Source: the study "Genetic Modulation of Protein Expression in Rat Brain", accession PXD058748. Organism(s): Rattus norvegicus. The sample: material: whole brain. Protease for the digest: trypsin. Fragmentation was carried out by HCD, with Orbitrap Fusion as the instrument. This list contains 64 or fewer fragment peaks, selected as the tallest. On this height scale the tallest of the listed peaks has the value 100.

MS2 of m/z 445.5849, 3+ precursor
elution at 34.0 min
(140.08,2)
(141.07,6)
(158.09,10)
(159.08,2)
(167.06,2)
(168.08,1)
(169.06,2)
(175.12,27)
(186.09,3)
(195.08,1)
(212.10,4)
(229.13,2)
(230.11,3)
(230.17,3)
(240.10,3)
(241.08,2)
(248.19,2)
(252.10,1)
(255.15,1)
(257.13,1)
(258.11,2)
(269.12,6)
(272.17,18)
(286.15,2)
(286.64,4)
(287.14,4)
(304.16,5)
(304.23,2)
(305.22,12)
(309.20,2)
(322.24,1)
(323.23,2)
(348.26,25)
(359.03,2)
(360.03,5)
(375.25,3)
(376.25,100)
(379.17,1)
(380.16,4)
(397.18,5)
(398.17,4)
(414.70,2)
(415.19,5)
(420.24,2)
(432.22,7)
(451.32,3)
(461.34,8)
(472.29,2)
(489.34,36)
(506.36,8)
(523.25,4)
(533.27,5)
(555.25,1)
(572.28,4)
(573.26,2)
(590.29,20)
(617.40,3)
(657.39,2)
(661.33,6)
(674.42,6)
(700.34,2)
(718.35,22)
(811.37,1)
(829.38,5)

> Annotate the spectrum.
{"y1": 175.12, "y2": 304.16, "y3": 432.22, "y4": 533.27, "y5": 590.29, "y6": 661.33, "y7": 718.35, "b1": 376.25, "b2": 489.34, "b3": 617.40, "b4": 674.42, "y1-NH3": 158.09, "y2-H2O": 286.15, "y2-NH3": 287.14, "y3-NH3": 415.19, "y5-H2O": 572.28, "y5-NH3": 573.26, "y5-H2O++": 286.64, "y7-H2O": 700.34, "y8-NH3": 829.38, "y8-H2O++": 414.70, "b4-NH3": 657.39, "a1": 348.26, "a2": 461.34, "int(GT-H2O)": 141.07, "int(GT)": 159.08, "int(QG)": 186.09, "int(TQ-H2O)": 212.10, "int(TQ)": 230.11, "int(QE-H2O)": 240.10, "int(QGA)": 257.13, "int(QE)": 258.11, "intact tag": 305.22}

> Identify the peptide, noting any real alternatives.
[+304.2071]-AIQGAGTQER 0.99

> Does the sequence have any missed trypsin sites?
No missed cleavages.

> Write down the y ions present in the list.
y1, y2, y3, y4, y5, y6 and y7.

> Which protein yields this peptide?
Annexin (Anxa7, F7F6D1), residues 278 to 287.